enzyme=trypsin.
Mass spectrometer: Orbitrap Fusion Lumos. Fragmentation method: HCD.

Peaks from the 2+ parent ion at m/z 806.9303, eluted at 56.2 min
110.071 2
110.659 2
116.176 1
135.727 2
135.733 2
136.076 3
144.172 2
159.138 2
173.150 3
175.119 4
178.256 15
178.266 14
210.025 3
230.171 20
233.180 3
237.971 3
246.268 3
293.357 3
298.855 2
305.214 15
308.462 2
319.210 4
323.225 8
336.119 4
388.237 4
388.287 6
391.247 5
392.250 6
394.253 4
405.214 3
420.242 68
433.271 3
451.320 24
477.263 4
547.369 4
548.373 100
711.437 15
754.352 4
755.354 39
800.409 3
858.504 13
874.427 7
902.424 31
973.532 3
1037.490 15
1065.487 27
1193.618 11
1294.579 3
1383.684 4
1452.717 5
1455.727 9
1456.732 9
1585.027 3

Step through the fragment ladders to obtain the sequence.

The precursor, m/z 806.9303 with charge state 2+, has neutral mass 1611.846 Da.

From the C-terminus, the y series, with water plus one proton (19.018) as its origin:
y1 451.320: +432.302 = K(+304.21)
y2 548.373: +97.053 = P
y3 711.437: +163.064 = Y
y4 858.504: +147.067 = F
y5 973.532: +115.028 = D
y7 1193.618: +220.086 = a gap that fits G + Y (order open)
MH+ minus the last y ion: 419.24 = tentatively D, after taking off the terminal +304.21

b series read N-terminus first; origin at a proton (1.007):
b1 420.242: +419.235 = tentatively D, after taking off the terminal +304.21
b2 477.263: +57.021 = G
b4 755.354: +278.091 = a gap that fits D + Y, or F + M, or M + M(+15.99) (order open)
b5 902.424: +147.070 = F
b6 1065.487: +163.063 = Y
From the last b ion to the whole peptide (MH+ - H2O): 529.36 = a gap that fits K(+304.21) + P (order open)

Given the precursor mass, the b ion at 477.263 and the y ion at 973.532 break bonds that are 163.07 apart: Y

Sequence with mass gaps: (419.235 Da)GYDFYPK(tmtpro).

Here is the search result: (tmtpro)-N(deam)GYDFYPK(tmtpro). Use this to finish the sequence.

(tmtpro)-N(deam) weighs 419.234, for the gap of 419.235.
Calculated mass 1611.843 Da; observed 1611.846 Da.

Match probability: 99%
Annotation:
451.320	y1
548.373	y2
711.437	y3
858.504	y4
973.532	y5
1193.618	y7
420.242	b1
477.263	b2
755.354	b4
902.424	b5
1065.487	b6
392.250	a1
874.427	a5
1037.490	a6
336.119	int. GYD
136.076	immonium Y
305.214	cleaved tag